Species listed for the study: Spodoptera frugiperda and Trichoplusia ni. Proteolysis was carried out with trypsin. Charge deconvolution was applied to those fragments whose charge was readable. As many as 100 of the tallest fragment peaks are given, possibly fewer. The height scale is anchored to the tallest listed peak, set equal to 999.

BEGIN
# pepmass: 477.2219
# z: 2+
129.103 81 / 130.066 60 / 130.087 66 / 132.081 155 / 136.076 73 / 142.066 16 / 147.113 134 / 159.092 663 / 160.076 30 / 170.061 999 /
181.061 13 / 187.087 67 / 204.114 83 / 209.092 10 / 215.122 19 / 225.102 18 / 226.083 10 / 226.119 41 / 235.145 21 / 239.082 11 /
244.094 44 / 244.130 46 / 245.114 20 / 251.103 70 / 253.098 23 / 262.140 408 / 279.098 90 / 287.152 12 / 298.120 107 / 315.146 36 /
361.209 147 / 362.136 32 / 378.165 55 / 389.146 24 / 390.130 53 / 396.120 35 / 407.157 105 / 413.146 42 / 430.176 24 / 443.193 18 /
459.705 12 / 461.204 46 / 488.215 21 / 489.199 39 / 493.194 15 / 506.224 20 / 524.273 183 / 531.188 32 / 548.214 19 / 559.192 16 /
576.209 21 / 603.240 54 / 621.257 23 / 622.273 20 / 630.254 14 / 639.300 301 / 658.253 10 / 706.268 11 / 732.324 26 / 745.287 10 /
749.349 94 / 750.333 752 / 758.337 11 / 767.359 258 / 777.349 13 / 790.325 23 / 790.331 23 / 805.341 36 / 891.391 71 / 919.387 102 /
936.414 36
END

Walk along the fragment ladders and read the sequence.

From precursor m/z 477.2219 and charge 2+, the neutral mass comes to 952.429 Da.

y series from the C-terminal end, starting value H2O + H+ (19.018):
y1 147.113: +128.095 = K
y2 262.140: +115.027 = D
y3 361.209: +99.069 = V
y4 524.273: +163.064 = Y
y5 639.300: +115.027 = D
y6 767.359: +128.059 = Q
Step from the last y ion to MH+: 186.08 = W

b series from the N-terminal end, starting value H+ (1.007):
b2 315.146: +314.139 = a gap that fits Q + W (order open)
b3 430.176: +115.030 = D

Peptide matched to the spectrum: WQDYVDK, computed mass 952.429 Da.

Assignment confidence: 0.99
Fragment ions: [(147.113, "y1+"), (262.140, "y2+"), (361.209, "y3+"), (524.273, "y4+"), (639.300, "y5+"), (767.359, "y6+"), (315.146, "b2+"), (430.176, "b3+"), (129.103, "y1-H2O+"), (130.087, "y1-NH3+"), (244.130, "y2-H2O+"), (245.114, "y2-NH3+"), (622.273, "y5-NH3+"), (749.349, "y6-H2O+"), (750.333, "y6-NH3+"), (298.120, "b2-NH3+"), (413.146, "b3-NH3+"), (576.209, "b4-NH3+"), (287.152, "a2+"), (244.094, "internal QD"), (251.103, "internal DY-CO"), (279.098, "internal DY"), (378.165, "internal DYV"), (407.157, "internal QDY"), (493.194, "internal DYVD"), (506.224, "internal QDYV"), (136.076, "imm(Y)"), (159.092, "imm(W)")]